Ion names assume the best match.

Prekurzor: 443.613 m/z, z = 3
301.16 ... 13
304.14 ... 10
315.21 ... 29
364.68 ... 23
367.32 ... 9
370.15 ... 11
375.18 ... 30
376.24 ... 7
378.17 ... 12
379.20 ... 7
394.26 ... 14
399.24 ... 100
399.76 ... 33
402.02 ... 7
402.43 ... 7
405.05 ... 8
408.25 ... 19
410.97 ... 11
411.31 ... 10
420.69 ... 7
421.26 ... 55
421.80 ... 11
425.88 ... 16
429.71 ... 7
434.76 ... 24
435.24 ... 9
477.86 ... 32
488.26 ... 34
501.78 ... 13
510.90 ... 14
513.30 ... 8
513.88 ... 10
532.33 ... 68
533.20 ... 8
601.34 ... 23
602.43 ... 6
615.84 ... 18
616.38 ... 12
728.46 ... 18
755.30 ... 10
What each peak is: 304.14 = y2, 375.18 = y3, 488.26 = y4, 601.34 = y5, 301.16 = y5^2, 399.24 = y7^2, 376.24 = b1, 532.33 = b3, 728.46 = b5, 364.68 = b5^2, 421.26 = b6^2, 513.30 = b8^2, 533.20 = b3 iso1, 602.43 = y5 iso1
Top hit: (tmtpro)-AGVPVLLAER
Probability correct: 0.99
Modifications: a TMTpro tag on the N-terminus | Chemical formula: C54[13C]7H106N14[15N]2O16 | Calculated monoisotopic mass: 1327.8148 Da | Intensity explained: 53% | Bonds covered: 6 of 9 | Protein's organism: Streptomyces formicae | Neutral mass: 1327.817 Da | Residues the ladder does not order: G2-V3, P4-V5, E9-R10

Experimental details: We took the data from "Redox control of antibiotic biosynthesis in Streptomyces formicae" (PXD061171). The sample under study is from Streptomyces formicae. Conditions of this sample: material: whole-cell biomass; medium: SFM agar; time: 5 days growth. The digesting enzyme was trypsin. Fragmentation by CID; spectra measured on Orbitrap Eclipse. The fragment scans are low resolution (about ±0.5 m/z).